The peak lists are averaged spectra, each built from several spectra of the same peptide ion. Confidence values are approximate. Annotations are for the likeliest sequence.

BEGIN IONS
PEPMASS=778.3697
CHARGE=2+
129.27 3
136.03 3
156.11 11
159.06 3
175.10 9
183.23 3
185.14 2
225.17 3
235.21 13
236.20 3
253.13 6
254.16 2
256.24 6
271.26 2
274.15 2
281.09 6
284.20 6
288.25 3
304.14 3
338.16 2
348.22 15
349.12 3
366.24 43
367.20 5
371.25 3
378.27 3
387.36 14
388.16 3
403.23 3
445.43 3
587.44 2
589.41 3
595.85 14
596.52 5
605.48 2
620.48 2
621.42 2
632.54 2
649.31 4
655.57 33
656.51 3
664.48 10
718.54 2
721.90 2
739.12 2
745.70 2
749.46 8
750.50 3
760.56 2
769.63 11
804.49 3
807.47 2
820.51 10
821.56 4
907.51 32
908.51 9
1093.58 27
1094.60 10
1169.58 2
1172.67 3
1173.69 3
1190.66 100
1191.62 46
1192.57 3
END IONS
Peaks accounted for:
mz,ion
175.10,y1 +R
288.25,y2 +L
387.36,y3 +V
589.41,y5 +SD
749.46,y6 +C(cam)
820.51,y7 +A
907.51,y8 +S
1093.58,y9 +W
1190.66,y10 +P
595.85,y10^2
664.48,y11^2 +H
721.90,y12^2 +D
366.24,b3 +LDH
649.31,b5 +PW
807.47,b7 +SA
1169.58,b10 +C(cam)SD
271.26,y2-NH3
1172.67,y10-H2O
1173.69,y10-NH3
655.57,y11-H2O^2
348.22,b3-H2O
718.54,b6-H2O
338.16,a3
769.63,parent-H2O^2
159.06,Imm-W
367.20,b3 M+1
750.50,y6 M+1
821.56,y7 M+1
908.51,y8 M+1
1094.60,y9 M+1
1191.62,y10 M+1
Proposed peptide: LDHPWSAC(cam)SDVLR [near certain]
Modifications: carbamidomethylation on C8; Calculated monoisotopic mass: 1554.7249 Da; Cleavages seen: 11 of 12

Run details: The sample analysed here came from Zea mays. Precursor fragmentation: HCD. Low-resolution MS/MS; allow 0.5 m/z on fragment masses.